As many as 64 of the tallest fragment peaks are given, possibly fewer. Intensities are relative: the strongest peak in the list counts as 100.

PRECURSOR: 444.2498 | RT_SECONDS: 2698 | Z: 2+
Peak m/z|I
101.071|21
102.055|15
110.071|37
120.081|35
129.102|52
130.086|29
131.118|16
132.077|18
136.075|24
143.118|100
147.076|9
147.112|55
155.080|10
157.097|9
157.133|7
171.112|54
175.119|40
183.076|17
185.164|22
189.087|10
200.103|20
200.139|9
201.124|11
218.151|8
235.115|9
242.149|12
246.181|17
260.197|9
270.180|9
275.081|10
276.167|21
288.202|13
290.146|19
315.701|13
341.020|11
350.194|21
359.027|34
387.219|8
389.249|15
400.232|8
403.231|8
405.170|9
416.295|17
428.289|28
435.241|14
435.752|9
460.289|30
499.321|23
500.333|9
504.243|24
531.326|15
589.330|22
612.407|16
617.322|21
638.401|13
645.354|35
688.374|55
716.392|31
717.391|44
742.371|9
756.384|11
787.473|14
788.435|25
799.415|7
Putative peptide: GIQEALTR (confidence 99%)
Mods: none
Formula: C37H66N12O13
Monoisotopic mass: 886.4872 Da
Precursor mass error: -2.5 ppm
Matched intensity: 29%
Bonds covered: 6 of 7
Measured neutral mass: 886.485 Da
Residues the ladder does not order: G1-I2
Fragment matches: 101.071 = imm(Q), 102.055 = imm(E), 143.118 = a_2, 171.112 = b_2, 175.119 = y_1, 276.167 = y_2, 350.194 = y_6-H2O 2+, 389.249 = y_3, 435.241 = prec-H2O 2+, 460.289 = y_4, 589.330 = y_5, 717.391 = y_6

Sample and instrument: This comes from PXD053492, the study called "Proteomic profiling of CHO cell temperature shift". Sample: Cricetulus griseus. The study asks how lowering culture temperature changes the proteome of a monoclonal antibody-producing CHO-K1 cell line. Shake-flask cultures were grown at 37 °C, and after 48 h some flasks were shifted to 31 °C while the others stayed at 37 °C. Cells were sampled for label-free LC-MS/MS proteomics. Sample conditions: strain: CHO-K1 (monoclonal antibody producing); material: cells; medium: SFM-II; treatment: temperature shift to 31 °C. Enzyme used for proteolysis: trypsin. The mass spectrometer used was Orbitrap Eclipse, with HCD as the fragmentation method.